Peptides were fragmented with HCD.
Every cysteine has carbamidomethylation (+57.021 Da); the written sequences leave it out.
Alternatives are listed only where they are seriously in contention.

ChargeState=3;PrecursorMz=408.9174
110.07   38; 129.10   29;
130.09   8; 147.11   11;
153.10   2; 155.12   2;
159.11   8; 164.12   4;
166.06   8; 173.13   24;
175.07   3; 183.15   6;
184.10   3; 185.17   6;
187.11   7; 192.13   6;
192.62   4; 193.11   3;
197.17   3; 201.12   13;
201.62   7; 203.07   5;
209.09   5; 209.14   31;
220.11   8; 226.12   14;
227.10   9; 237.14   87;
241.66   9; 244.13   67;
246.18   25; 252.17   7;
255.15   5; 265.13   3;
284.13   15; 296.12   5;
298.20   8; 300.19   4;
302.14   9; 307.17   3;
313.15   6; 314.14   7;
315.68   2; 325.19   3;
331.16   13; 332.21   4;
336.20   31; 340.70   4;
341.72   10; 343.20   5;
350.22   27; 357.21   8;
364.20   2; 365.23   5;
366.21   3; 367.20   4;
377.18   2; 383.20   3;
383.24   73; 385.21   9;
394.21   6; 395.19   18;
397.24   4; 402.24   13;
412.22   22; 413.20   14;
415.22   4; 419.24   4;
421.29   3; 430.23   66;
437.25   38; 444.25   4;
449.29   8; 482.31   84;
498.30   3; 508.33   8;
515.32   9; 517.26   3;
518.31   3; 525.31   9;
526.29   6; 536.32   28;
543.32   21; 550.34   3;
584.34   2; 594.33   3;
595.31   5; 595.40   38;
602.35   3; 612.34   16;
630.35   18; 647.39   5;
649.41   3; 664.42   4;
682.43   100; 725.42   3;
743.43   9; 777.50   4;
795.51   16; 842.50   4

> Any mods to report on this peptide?
No.

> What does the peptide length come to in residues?
Its length is 11 residues.

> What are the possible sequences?
KDSVLSLVHVK (0.99)

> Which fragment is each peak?
147.11  y1
246.18  y2
383.24  y3
192.13  y3 2+
482.31  y4
241.66  y4 2+
595.40  y5
298.20  y5 2+
682.43  y6
341.72  y6 2+
795.51  y7
244.13  b2
331.16  b3
430.23  b4
543.32  b5
630.35  b6
315.68  b6 2+
743.43  b7
842.50  b8
129.10  y1-H2O
130.09  y1-NH3
365.23  y3-H2O
366.21  y3-NH3
664.42  y6-H2O
777.50  y7-H2O
226.12  b2-H2O
227.10  b2-NH3
313.15  b3-H2O
314.14  b3-NH3
412.22  b4-H2O
413.20  b4-NH3
525.31  b5-H2O
526.29  b5-NH3
612.34  b6-H2O
307.17  b6-NH3 2+
725.42  b7-H2O
402.24  a4
515.32  a5
602.35  a6
159.11  int SV-CO
173.13  int LS-CO
175.07  int DS-CO
187.11  int SV
201.12  int LS
203.07  int DS
209.14  int VH-CO
237.14  int VH
284.13  int DSV-H2O
300.19  int SVL
302.14  int DSV
336.20  int VHV
350.22  int LVH
415.22  int DSVL
437.25  int SLVH
449.29  int LVHV
110.07  imm H

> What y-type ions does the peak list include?
y1, y2, y3, y4, y5, y6 and y7.

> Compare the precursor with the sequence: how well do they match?
That is an error of +5.4 ppm, since the calculated m/z is 408.9152.

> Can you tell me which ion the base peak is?
The peak at m/z 682.43 is y6: the last 6 residues (SLVHVK), charge 1+.

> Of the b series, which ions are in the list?
b2, b3, b4, b5, b6, b7 and b8.